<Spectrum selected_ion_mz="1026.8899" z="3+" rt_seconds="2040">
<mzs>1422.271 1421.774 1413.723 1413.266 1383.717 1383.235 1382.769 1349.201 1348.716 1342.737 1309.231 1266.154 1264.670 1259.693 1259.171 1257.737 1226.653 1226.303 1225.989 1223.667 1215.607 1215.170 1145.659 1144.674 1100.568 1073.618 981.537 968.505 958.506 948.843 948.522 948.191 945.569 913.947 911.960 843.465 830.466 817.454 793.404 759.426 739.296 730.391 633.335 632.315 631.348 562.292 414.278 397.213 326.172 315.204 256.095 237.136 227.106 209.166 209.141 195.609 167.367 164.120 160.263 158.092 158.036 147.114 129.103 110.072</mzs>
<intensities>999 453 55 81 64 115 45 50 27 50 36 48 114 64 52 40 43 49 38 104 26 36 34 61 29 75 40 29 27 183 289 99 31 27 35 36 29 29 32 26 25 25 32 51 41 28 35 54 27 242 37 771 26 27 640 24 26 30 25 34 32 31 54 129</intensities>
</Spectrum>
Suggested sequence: HVPEVAPVHLDAALEQDLAGAKQQFVPAK
Conf.: 90%
Modified residues: none
Formula: C139H220N38O41
Mass error: +5.9 ppm
Explained intensity: 71%
Cleavages seen: 12 of 28
Source protein: Lipoprotein (C3Y92_10755, A0A4P6HM36)
Stretches of unproven order: H1-V2, P3-V5, V8-D17, G20-A21, Q23-F25, P27-A28
Matched peaks: 147.114 [y1]; 315.204 [y3]; 414.278 [y4]; 817.454 [y7]; 945.569 [y8]; 1073.618 [y10]; 1144.674 [y11]; 1257.737 [y12]; 1223.667 [y23++]; 1259.171 [y24++]; 1421.774 [y27++]; 237.136 [b2]; 562.292 [b5]; 633.335 [b6]; 730.391 [b7]; 129.103 [y1-H2O]; 1215.170 [y23-NH3++]; 1413.266 [y27-NH3++]; 948.522 [b9-H2O]; 1422.271 [b27-H2O++]; 209.141 [a2]; 227.106 [internal-PE]; 326.172 [internal-VPE]; 397.213 [internal-PEVA]; 110.072 [immonium H]

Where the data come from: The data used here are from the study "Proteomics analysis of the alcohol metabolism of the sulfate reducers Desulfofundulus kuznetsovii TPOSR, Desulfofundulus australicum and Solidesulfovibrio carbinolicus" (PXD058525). Sample details: material: cells; genotype: wild type; treatment: electron donor: methanol; dose: 20 mM; medium: sulfate basal medium with cobalt and vitamin B12; time: mid-exponential phase. Enzymatic digestion was performed using trypsin. Which instrument and fragmentation? Orbitrap Exploris 480 and HCD.